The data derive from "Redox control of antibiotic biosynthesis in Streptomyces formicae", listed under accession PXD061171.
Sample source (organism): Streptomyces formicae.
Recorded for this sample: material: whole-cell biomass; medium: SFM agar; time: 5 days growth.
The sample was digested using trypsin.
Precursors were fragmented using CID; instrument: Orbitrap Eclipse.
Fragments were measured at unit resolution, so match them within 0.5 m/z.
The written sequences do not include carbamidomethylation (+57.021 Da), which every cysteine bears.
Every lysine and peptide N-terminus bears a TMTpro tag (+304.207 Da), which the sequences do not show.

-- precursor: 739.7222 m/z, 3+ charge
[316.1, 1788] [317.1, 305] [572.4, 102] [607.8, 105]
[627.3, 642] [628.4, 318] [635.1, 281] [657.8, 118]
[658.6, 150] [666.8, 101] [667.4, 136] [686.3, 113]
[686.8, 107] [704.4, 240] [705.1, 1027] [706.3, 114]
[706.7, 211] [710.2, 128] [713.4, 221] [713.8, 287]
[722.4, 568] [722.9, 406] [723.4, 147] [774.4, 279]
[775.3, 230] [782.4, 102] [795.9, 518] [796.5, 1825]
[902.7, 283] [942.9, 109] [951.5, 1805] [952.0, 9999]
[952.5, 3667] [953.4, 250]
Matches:
1. AAHFAQVIATEFPDVPAE (90%)
Mods: only the fixed ones
Backbone bonds with an ion: 3 of 17
Protein: non-specific serine/threonine protein kinase (KY5_2389c, A0A291Q7F2)
Position in protein: 452-469
Taxon: Streptomyces formicae
Measured neutral mass: 2216.145 Da
Stretches of unproven order: A1-E11, P13-V15, P16-E18
Assigned peaks:
316.1  y3
627.3  y6
628.4  y6 iso1
722.4  b11^2
774.4  y7
795.9  b12^2
952.0  b15^2